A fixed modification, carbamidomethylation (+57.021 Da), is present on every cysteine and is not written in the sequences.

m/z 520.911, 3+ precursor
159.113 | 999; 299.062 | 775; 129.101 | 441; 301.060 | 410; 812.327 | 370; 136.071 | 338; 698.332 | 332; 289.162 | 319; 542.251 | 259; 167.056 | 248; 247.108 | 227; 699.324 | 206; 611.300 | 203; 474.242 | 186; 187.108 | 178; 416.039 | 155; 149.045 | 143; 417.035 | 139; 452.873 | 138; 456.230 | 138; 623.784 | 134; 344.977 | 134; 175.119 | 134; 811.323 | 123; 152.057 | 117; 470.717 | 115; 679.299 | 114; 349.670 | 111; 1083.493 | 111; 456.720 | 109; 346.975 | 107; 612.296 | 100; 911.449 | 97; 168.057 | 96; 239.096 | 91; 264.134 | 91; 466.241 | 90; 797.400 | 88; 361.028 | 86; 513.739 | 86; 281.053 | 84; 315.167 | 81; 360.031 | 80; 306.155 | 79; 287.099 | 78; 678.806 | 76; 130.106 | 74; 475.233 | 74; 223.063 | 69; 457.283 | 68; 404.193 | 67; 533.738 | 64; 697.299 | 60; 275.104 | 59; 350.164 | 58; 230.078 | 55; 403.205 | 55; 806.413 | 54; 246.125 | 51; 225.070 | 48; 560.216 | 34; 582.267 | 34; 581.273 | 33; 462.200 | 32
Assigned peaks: 175.119: y1+, 289.162: y2+, 403.205: y3+, 474.242: y4+, 611.300: y5+, 306.155: y5++, 698.332: y6+, 349.670: y6++, 797.400: y7+, 911.449: y8+, 456.230: y8++, 513.739: y9++, 1083.493: y10+, 542.251: y10++, 623.784: y11++, 187.108: b2+, 315.167: b3+, 533.738: y10-NH3++, 678.806: y12-H2O++, 679.299: y12-NH3++, 159.113: a2+, 287.099: internal GN(deam)N
Suggested sequence: SVQYGN(deam)NVSHANNR (prob. 80%) / SVQYGNN(deam)VSHANNR (prob. 20%)
Protein: Large ribosomal subunit protein bL28 (rpmB, Q57AP2); Location: 11-24

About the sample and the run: Biological source: Brucella abortus. Brucella abortus was exposed for 3 h to seven single stresses (serum, nutrient starvation, acid/heat/salt/osmotic, peroxide/nitric oxide, oxygen deficiency, iron limitation, polymyxin B) and a combined multi-stress, then compared with a control grown in tryptic soy broth. Label-free proteomics quantified the proteome changes, with two biological and two technical replicates per condition. Sample conditions: strain: 104-M; material: cells. The digest was prepared with trypsin. Recorded on Q Exactive.